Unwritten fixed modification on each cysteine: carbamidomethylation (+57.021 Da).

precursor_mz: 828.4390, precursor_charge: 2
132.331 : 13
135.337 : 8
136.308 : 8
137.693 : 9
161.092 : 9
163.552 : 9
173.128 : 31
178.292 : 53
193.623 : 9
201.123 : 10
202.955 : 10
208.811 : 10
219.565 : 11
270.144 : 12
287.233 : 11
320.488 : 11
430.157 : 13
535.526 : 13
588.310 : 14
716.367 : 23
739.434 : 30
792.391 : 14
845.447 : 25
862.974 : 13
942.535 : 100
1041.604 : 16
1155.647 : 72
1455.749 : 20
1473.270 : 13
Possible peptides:
* TVDNANVLLQIDNAR 90%
Molecular formula: C69H118N22O25
Mass error: -0.2 ppm
Share of listed intensity explained: 48%
Cleavages seen: 6 of 14
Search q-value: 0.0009
Observed mass: 1654.863 Da
Peptide ends: one end was not made by the enzyme
Order not fixed by the main ion series: T1-V2, D3-A5, I11-R15
Peak annotations:
m/z 173.13: a2
m/z 201.12: b2
m/z 588.31: y5
m/z 716.37: y6
m/z 942.54: y8
m/z 1041.60: y9
m/z 1155.65: y10
m/z 1455.75: y13

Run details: The sample derives from Mus musculus. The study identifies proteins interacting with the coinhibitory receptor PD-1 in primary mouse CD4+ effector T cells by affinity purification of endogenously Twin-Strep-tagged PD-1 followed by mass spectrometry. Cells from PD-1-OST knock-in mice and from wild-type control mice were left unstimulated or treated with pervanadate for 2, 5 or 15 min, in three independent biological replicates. Recorded for this sample: material: CD4+ effector T cells; extract: Strep-Tactin affinity purification of PD-1 complexes. The enzyme used for digestion was trypsin. The experiment used Orbitrap Fusion Lumos as its mass spectrometer. Multiply charged fragments may be listed at their singly charged m/z, since the data were charge-deconvoluted.